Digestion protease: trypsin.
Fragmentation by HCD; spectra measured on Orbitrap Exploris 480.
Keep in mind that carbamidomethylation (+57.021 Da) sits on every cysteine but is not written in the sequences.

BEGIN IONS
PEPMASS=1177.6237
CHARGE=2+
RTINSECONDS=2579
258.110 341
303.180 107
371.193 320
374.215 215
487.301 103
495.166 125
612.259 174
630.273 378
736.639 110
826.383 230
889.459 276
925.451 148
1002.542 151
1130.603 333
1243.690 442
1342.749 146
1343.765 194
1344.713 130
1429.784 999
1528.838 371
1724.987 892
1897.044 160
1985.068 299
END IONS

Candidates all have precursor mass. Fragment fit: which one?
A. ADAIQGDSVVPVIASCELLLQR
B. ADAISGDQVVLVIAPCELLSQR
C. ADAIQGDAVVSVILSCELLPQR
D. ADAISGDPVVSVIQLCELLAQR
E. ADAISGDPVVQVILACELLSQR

Choice D, ADAISGDPVVSVIQLCELLAQR. Matches (b and y ions) = 3 for A, 6 for B, 3 for C, 17 for D and 10 for E.

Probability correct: 0.99
Peaks accounted for: b3 258.110, y2 303.180, b4 371.193, y3 374.215, y4 487.301, b7-H2O 612.259, b7 630.273, b9 826.383, y7 889.459, b10 925.451, y8 1002.542, y9 1130.603, y10 1243.690, y11 1342.749, y12 1429.784, y13 1528.838, y15 1724.987, y17 1897.044